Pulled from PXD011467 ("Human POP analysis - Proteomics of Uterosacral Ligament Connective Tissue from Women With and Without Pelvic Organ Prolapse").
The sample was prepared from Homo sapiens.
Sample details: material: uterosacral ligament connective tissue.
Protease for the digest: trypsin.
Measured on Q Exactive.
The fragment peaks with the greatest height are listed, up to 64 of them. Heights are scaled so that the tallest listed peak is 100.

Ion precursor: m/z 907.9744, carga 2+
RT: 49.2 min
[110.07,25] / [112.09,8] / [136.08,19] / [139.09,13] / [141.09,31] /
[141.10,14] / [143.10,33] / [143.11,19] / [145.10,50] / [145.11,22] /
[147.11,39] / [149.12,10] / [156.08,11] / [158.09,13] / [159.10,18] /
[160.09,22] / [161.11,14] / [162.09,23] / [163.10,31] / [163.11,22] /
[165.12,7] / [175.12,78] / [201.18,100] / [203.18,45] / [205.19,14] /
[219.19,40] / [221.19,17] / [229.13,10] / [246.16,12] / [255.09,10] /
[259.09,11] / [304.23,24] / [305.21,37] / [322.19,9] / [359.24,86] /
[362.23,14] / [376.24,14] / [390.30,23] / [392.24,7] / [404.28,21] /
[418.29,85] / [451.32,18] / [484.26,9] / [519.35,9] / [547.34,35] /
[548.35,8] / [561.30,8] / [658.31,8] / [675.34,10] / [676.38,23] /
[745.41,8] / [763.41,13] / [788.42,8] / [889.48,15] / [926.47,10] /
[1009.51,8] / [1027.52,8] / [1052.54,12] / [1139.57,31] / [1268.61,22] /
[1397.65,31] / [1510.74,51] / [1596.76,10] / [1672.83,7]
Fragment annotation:
R-NH3 immonium: 112.09
Y immonium: 136.08
y1-NH3: 158.09
y1: 175.12
y2-NH3: 229.13
y2: 246.16
internal EE: 259.09
y3: 359.24
a1: 390.30
b1: 418.29
a2: 519.35
b2: 547.34
y5: 561.30
y6-NH3: 658.31
y6: 675.34
b3: 676.38
b4-H2O: 745.41
b4: 763.41
y7: 788.42
y8: 889.48
b5: 926.47
b6-H2O: 1009.51
b6: 1027.52
y9: 1052.54
y10: 1139.57
y11: 1268.61
y12: 1397.65
Candidates: {"[iTRAQ8plex]-LEESYTLNSDLAR": "99%"}
PTMs: an iTRAQ 8-plex tag on the N-terminus
Formula: C71[13C]7H127N20[15N]O28
Precursor mass error: -1.2 ppm
Cleavages seen: 11 of 12
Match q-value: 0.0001
Protein match: Leukocyte elastase inhibitor (SERPINB1, P30740)
Location: 278-290
Taxon: Homo sapiens
Residues the ladder does not order: S9-D10